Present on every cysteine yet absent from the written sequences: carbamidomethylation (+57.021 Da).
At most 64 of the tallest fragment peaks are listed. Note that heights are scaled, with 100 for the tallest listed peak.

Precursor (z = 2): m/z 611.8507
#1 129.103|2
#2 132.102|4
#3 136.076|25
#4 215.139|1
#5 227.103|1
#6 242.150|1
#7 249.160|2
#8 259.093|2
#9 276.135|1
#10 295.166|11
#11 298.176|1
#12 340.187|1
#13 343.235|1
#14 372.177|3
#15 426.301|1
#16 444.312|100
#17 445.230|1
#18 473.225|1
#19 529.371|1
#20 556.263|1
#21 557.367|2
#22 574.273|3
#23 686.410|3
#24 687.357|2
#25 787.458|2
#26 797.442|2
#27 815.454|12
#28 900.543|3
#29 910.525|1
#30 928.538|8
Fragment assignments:
y1	132.10
Imm-Y	136.08
y2	295.17
b3	343.24
internal LEE	372.18
internal TTLE	445.23
internal TLEE	473.23
a5	529.37
b5	557.37
b6	686.41
a7	787.46
b7-18	797.44
b7	815.45
a8	900.54
b8-18	910.53
b8	928.54
Top hit: KITTLEEIYL
Chance of being right: 0.99
Competing matches: none
Modifications: none
Molecular formula: C57H95N11O18
Theoretical neutral mass: 1221.6857 Da
Explained intensity: 40%
Protein: Small ribosomal subunit protein uS5 (rps-2, P51403)
Protein positions: 71-80
Organism: Caenorhabditis elegans
Specificity: one end was not made by the enzyme

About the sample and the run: Derived from Caenorhabditis elegans. The sample: strain: syp-4::ha(ie29); gfp::cosa-1(meIs8); genotype: HA-tagged SYP-4, GFP-tagged COSA-1; material: meiotic nuclei from germline; time: young adult (48 hours after L1); medium: peptone-enriched nematode growth medium with E. coli OP50; treatment: bait: anti-HA antibody (SYP-4::HA); extract: anti-HA immunoprecipitation, in-gel digestion. The proteins underwent chymotrypsin digestion.